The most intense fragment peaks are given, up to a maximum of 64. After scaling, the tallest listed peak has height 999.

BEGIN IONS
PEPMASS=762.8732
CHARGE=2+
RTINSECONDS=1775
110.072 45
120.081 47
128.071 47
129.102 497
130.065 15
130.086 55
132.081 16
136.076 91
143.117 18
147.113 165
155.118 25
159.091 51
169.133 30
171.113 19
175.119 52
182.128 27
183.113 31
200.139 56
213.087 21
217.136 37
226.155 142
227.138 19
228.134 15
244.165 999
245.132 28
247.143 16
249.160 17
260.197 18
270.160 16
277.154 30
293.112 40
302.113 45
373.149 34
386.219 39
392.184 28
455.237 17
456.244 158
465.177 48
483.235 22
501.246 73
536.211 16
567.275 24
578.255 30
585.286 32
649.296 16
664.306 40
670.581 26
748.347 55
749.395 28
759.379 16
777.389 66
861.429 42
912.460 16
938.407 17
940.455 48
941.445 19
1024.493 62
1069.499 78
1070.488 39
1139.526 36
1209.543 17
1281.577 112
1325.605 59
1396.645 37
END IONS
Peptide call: KAWDYLYEPDPK
Probability correct: 99%
Mods: none
Chemical formula: C73H101N15O21
Precursor mass error: +1.4 ppm
Explained intensity: 84%
Bonds covered: 10 of 11
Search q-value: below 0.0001
Neutral mass: 1523.732 Da
Assignments: {"147.11": "y1+ +K", "244.17": "y2+ +P", "456.24": "y4+ +PD", "585.29": "y5+ +E", "748.35": "y6+ +Y", "861.43": "y7+ +L", "1024.49": "y8+ +Y", "1139.53": "y9+ +D", "1325.61": "y10+ +W", "1396.65": "y11+ +A", "200.14": "b2+ +KA", "386.22": "b3+ +W", "501.25": "b4+ +D", "664.31": "b5+ +Y", "777.39": "b6+ +L", "940.46": "b7+ +Y", "1069.50": "b8+ +E", "1281.58": "b10+ +PD", "129.10": "y1-H2O+", "130.09": "y1-NH3+", "226.16": "y2-H2O+", "227.14": "y2-NH3+", "567.28": "y5-H2O+", "182.13": "b2-H2O+", "183.11": "b2-NH3+", "483.24": "b4-H2O+", "759.38": "b6-H2O+", "749.40": "a6+", "912.46": "a7+", "213.09": "int(PD)", "249.16": "int(YL-CO)", "277.15": "int(YL)", "293.11": "int(YE)", "302.11": "int(WD)", "373.15": "int(AWD)", "465.18": "int(WDY)", "536.21": "int(AWDY)", "136.08": "immonium Y", "159.09": "immonium W"}

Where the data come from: The material is from Salmonella enterica subsp. enterica serovar Cerro. Pull-down of proteins from Salmonella enterica serovar Cerro 87 lysate using biotinylated DNA probes with or without phosphorothioate (PT) modification. The design compares proteins bound to the PT-modified probe (B12) with those bound to the non-PT probe (B34), which has the same sequence. Streptavidin bead pull-down with biotinylated DNA probes, SDS-PAGE, in-gel trypsin digestion, Strata X desalting, nano-LC C18 (44 min gradient), Q Exactive HCD MS/MS, Mascot search. Sample details: strain: Cerro 87; material: cell lysate pull-down; medium: LB; treatment: PT-modified DNA probe B12 pull-down. Peptides were produced with trypsin as the protease. Tandem mass spectra were obtained on Q Exactive.